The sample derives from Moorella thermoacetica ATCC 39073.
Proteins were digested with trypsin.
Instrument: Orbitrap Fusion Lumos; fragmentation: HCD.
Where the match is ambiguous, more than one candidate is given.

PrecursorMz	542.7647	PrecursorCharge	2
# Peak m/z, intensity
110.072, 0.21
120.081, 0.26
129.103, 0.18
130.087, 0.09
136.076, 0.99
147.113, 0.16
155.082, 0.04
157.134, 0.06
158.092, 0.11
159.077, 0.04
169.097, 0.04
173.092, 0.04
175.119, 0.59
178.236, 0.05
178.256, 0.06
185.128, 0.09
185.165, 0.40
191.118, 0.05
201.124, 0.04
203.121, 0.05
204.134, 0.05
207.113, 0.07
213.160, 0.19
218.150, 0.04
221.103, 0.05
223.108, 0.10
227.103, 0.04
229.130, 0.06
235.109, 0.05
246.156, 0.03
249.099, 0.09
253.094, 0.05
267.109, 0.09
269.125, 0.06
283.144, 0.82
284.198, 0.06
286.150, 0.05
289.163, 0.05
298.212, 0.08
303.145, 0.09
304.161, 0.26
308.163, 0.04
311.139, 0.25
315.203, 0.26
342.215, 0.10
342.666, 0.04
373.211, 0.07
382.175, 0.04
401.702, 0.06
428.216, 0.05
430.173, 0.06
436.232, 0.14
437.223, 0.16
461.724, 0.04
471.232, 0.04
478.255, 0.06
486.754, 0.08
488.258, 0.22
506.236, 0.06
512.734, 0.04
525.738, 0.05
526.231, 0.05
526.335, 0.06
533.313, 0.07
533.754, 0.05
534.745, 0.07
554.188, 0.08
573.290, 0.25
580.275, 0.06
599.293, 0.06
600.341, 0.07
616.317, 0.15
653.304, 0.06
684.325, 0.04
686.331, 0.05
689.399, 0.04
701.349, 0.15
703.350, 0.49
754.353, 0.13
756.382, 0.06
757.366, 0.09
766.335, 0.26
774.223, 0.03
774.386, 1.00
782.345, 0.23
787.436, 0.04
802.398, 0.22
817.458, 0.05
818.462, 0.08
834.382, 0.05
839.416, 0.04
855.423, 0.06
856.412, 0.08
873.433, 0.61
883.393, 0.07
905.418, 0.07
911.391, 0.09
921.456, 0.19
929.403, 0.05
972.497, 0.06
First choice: YFASQGQQR (confident)
Mass error: +4.7 ppm; Bonds covered: 7 of 8; Residues the ladder does not order: G6-Q7
Fragment assignments: 175.119 y1, 488.258 y4, 616.317 y5, 703.350 y6, 774.386 y7, 921.456 y8, 311.139 b2, 382.175 b3, 782.345 b7, 158.092 y1-17, 286.150 y2-17, 471.232 y4-17, 599.293 y5-17, 756.382 y7-18, 757.366 y7-17, 283.144 a2, 754.353 a7, 533.754 precursor-18^2, 159.077 int. AS, 120.081 Imm-F, 136.076 Imm-Y